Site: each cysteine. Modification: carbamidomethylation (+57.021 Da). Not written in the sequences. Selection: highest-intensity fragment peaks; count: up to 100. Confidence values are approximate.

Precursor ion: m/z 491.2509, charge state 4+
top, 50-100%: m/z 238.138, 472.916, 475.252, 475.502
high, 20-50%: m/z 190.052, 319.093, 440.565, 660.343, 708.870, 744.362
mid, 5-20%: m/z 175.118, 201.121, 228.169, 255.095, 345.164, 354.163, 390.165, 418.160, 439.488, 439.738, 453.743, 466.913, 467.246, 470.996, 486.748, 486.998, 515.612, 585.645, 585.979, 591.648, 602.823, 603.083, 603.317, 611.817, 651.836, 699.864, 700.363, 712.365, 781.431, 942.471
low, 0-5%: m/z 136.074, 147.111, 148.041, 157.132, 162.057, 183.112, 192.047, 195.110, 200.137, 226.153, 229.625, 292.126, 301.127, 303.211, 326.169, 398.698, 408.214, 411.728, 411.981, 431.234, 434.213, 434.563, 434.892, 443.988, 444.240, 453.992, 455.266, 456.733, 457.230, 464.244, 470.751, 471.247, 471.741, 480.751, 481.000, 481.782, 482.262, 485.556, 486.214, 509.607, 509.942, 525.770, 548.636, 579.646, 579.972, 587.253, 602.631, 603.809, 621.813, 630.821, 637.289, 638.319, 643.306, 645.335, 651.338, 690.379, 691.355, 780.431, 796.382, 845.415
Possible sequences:
1. (ac)-M(ox)EVKPPPGRPQPDSGRR, near certain
Modifications: acetylation on the N-terminus and oxidation on M1 | Mass error: -8.0 ppm | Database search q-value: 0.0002 | Taxon: Homo sapiens
Fragment matches:
  162.057 a1
  175.118 y1
  190.052 b1
  195.110 int. PP
  226.153 int. KP
  228.169 int. VK
  229.625 y4-NH3 2+
  238.138 y4 2+
  255.095 b2-CH4SO
  319.093 b2
  354.163 b3-CH4SO
  390.165 a3
  411.728 y15 4+
  411.981 y15 4+ M+1
  418.160 b3
  440.565 y12 3+
  443.988 y16 4+
  444.240 y16 4+ M+1
  456.733 y8 2+
  472.916 y13 3+
  475.252 precursor-CH4SO 4+
  475.502 precursor-CH4SO 4+ M+1
  486.748 precursor-H2O 4+
  486.998 precursor-NH3 4+
  515.612 y14 3+
  525.770 b9 2+
  548.636 y15 3+
  591.648 y16 3+
  611.817 y11 2+
  638.319 b11 2+
  643.306 b5
  651.338 y12-H2O 2+
  651.836 y12-NH3 2+
  660.343 y12 2+
  699.864 y13-H2O 2+
  700.363 y13-NH3 2+
  708.870 y13 2+
  744.362 b13 2+

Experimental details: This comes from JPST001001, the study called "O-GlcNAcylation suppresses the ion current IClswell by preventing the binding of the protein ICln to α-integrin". Species: Homo sapiens. Peptides were produced with trypsin as the protease. These spectra were measured on Q Exactive.